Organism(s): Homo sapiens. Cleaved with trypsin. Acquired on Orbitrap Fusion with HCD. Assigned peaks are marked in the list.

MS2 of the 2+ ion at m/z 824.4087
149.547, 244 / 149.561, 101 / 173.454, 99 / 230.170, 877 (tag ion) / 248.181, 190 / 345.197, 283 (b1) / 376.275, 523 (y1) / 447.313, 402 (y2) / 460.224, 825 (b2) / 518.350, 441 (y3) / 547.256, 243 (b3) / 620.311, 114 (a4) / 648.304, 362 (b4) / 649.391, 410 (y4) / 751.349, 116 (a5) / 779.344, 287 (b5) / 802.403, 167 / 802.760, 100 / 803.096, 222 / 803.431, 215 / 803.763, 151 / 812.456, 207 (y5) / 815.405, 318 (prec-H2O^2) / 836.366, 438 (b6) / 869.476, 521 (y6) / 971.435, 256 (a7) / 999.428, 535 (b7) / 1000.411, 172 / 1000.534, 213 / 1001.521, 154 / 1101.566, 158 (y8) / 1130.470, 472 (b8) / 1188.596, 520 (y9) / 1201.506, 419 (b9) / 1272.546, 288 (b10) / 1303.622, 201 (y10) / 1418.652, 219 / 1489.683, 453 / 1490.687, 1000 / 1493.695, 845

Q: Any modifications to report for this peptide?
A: Yes, the following: a TMT 6/10/11-plex tag on the N-terminus, deamidation on N2 and a TMT 6/10/11-plex tag on K11.

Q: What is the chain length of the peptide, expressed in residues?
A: 11 residues long.

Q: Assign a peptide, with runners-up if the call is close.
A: [+229.1629]-DN[+0.9840]STMGYMAAK[+229.1629] - very high, 99%

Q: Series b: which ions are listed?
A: b1, b2, b3, b4, b5, b6, b7, b8, b9 and b10.